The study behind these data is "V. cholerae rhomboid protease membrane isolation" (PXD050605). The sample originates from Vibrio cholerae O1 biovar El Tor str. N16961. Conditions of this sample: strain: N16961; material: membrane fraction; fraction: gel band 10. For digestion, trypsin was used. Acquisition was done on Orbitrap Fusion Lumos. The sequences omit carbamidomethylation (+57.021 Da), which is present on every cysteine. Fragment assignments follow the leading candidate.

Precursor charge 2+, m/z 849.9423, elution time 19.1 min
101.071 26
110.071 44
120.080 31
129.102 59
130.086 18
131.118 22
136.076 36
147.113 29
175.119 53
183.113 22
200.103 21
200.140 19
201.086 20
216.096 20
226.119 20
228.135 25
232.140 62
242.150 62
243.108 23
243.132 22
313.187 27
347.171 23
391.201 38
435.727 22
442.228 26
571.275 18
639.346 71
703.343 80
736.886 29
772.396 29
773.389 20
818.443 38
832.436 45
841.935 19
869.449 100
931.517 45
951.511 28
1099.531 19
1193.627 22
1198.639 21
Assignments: 147.11: y1 | 391.20: y3 | 703.34: y6 | 242.15: b2 | 313.19: b3 | 442.23: b4 | 129.10: y1-H2O | 130.09: y1-NH3 | 639.35: y6-CH4SO | 869.45: y8-H2O | 435.73: y8-NH3²⁺ | 200.10: int GAA | 101.07: imm. Q
Rank 1: LQAELEGAALPQSPM[Oxidation]K - fairly high
Modified residues: oxidation on M15
Formula: C73H123N19O25S
Calculated monoisotopic mass: 1697.8658 Da
Explained intensity: 43%
Source protein: AsmA protein (VC_1039, Q9KT66)
Position in protein: 307-322
Taxon: Vibrio cholerae
Residues the ladder does not order: L1-Q2, L5-L10, P11-S13, P14-M15